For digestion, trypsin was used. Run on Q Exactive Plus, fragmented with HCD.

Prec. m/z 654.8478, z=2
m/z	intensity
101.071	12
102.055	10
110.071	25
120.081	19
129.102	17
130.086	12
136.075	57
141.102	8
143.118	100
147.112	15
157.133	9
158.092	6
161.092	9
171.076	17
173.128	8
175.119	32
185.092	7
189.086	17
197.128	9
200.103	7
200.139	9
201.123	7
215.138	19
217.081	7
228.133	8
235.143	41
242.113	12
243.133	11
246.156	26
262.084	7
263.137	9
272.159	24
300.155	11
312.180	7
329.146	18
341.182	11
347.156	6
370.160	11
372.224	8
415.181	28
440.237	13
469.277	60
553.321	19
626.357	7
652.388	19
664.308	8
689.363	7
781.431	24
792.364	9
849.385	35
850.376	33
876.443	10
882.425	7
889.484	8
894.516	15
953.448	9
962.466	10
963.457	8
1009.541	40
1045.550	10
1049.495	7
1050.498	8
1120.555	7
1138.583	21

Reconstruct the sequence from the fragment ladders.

For precursor m/z 654.8478 and charge 2+: neutral mass 1307.681 Da.

The y ions, taken from the C-terminus, build up from water plus a proton (19.018):
y1 175.119: +156.101 = R
y2 312.180: +137.061 = H
y3 440.237: +128.057 = Q
y4 553.321: +113.084 = L/I
y5 652.388: +99.067 = V
y6 781.431: +129.043 = E
y7 894.516: +113.085 = L/I
y8 1009.541: +115.025 = D
y9 1138.583: +129.042 = E
MH+ - last y ion: 170.11 = L/I with the terminal +57.02

The b series is read from the N-terminus and starts from a proton (1.007):
b2 300.155: +299.148 = possibly L/I + W
b3 415.181: +115.026 = D

For the matched peptide, [Carbamidomethyl]-LEDLEVIQHR, the calculated mass is 1307.683 Da. The masses do not tell L from I, so that choice is not read from the ladders.

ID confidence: 85%
Matched peaks:
m/z 175.12: y1
m/z 312.18: y2
m/z 440.24: y3
m/z 553.32: y4
m/z 652.39: y5
m/z 781.43: y6
m/z 894.52: y7
m/z 1009.54: y8
m/z 1138.58: y9
m/z 300.16: b2
m/z 415.18: b3
m/z 158.09: y1-NH3
m/z 143.12: a1
m/z 272.16: a2
m/z 101.07: Q immonium
m/z 102.06: E immonium
m/z 110.07: H immonium